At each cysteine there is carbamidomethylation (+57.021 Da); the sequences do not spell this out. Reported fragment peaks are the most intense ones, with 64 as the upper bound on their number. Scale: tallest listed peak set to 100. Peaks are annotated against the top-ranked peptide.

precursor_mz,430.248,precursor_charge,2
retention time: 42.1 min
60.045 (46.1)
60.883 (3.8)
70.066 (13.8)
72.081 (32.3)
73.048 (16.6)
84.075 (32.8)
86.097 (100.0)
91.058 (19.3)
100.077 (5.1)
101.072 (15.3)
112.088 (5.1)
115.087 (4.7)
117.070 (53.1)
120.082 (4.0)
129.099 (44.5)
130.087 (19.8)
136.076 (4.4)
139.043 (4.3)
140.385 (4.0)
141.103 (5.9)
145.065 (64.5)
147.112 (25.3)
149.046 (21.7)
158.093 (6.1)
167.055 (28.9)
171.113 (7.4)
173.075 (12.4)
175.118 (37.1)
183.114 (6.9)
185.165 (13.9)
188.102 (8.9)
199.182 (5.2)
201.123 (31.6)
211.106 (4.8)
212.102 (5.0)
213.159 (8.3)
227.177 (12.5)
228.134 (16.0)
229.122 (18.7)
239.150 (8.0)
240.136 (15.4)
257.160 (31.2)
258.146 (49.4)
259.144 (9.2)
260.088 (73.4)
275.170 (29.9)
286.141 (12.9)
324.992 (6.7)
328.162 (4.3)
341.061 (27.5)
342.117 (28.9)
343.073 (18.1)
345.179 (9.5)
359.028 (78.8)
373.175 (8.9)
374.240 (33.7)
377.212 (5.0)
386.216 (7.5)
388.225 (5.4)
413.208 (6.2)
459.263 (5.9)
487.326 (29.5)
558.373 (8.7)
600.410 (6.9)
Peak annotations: 147.112: y1, 275.170: y2, 374.240: y3, 487.326: y4, 600.410: y5, 260.088: b3, 373.175: b4, 130.087: y1-NH3, 257.160: y2-H2O, 258.146: y2-NH3, 60.045: a1, 345.179: a4, 286.141: int GDI, 72.081: V immonium, 86.097: L/I immonium, 101.072: Q immonium
Peptide: SGDILVQK
Certainty: very high, 99%
Modified residues: none
Intensity explained: 41%
Cleavages seen: 5 of 7
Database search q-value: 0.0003
Measured neutral mass: 858.481 Da
Residues the ladder does not order: S1-D3

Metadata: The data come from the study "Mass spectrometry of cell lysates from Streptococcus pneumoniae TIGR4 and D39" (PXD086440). Species in the dataset: Streptococcus pneumoniae TIGR4 and Streptococcus pneumoniae D39. The sample: strain: TIGR4; genotype: wild type; material: cell lysate; extract: size-exclusion fractions 4-5, >10 kDa, SDS-PAGE band. The enzyme used for digestion was trypsin. Acquired on Q Exactive HF.